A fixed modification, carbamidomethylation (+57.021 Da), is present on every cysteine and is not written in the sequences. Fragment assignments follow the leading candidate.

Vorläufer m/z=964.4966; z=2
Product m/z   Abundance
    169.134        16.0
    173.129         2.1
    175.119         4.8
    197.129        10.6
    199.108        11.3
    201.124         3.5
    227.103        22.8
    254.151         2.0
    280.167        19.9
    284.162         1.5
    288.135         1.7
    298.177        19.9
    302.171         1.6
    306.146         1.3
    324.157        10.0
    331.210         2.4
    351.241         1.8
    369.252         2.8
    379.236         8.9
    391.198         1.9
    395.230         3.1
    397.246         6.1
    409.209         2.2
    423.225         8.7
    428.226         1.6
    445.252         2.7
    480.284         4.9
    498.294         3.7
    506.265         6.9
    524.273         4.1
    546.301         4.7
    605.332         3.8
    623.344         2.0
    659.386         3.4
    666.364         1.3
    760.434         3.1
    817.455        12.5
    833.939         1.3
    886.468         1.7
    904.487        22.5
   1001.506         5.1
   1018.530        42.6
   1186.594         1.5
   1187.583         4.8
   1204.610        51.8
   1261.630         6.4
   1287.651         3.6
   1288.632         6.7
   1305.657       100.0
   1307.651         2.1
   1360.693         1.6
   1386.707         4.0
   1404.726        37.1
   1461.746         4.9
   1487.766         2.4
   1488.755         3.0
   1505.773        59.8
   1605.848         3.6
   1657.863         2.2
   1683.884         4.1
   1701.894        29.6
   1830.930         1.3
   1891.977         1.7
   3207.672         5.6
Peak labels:
m/z 1305.657: y12
m/z 1505.773: y14
m/z 1204.610: y11
m/z 1018.530: y10
m/z 1404.726: y13
m/z 1701.894: y16
m/z 227.103: b2
m/z 904.487: y9
m/z 298.177: int. PVT
m/z 280.167: int. PVT-H2O
m/z 169.134: int. PV-CO
m/z 817.455: y8
m/z 199.108: a2
m/z 197.129: int. PV
m/z 324.157: b3
m/z 423.225: b4
m/z 506.265: b5-H2O
m/z 1288.632: y12-NH3
m/z 397.246: int. PVTV
m/z 1001.506: y10-NH3
m/z 1187.583: y11-NH3
m/z 175.119: y1
m/z 546.301: y5
m/z 524.273: b5
m/z 1683.884: y16-H2O
m/z 1386.707: y13-H2O
m/z 605.332: b6-H2O
m/z 498.294: int. PVTVT
m/z 1287.651: y12-H2O
m/z 201.124: int. VT
m/z 659.386: y6
m/z 760.434: y7
m/z 395.230: a4
m/z 1488.755: y14-NH3
m/z 445.252: y4
m/z 331.210: y3
m/z 1487.766: y14-H2O
m/z 173.129: int. VT-CO
m/z 623.344: b6
m/z 886.468: y9-H2O
m/z 288.135: int. TW
m/z 302.171: int. TVT
m/z 428.226: y4-NH3
m/z 284.162: int. TVT-H2O
m/z 1186.594: y11-H2O
m/z 306.146: b3-H2O
m/z 1830.930: y17
Potential peptides:
* PEPVTVTWNSGTLTNGVR, near certain, 99%
Modified residues: none
Molecular formula: C84H134N24O28
Calculated monoisotopic mass: 1926.9799 Da
Precursor mass error: -0.7 ppm
Explained intensity: 91%
Bonds covered: 16 of 17
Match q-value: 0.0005
Precursor neutral mass: 1926.979 Da
Termini: one end was not made by the enzyme
Stretches of unproven order: G16-V17

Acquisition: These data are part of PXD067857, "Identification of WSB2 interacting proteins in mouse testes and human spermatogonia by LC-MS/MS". Organisms in this study: Homo sapiens and Mus musculus. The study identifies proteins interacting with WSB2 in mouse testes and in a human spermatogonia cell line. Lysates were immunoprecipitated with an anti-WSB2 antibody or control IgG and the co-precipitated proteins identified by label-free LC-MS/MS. Conditions of this sample: material: spermatogonia cell line lysate; treatment: control IgG pull-down. Digestion of the proteins employed trypsin. Spectra were acquired on Orbitrap Fusion Lumos. Multiply charged fragments may be listed at their singly charged m/z, since the data were charge-deconvoluted.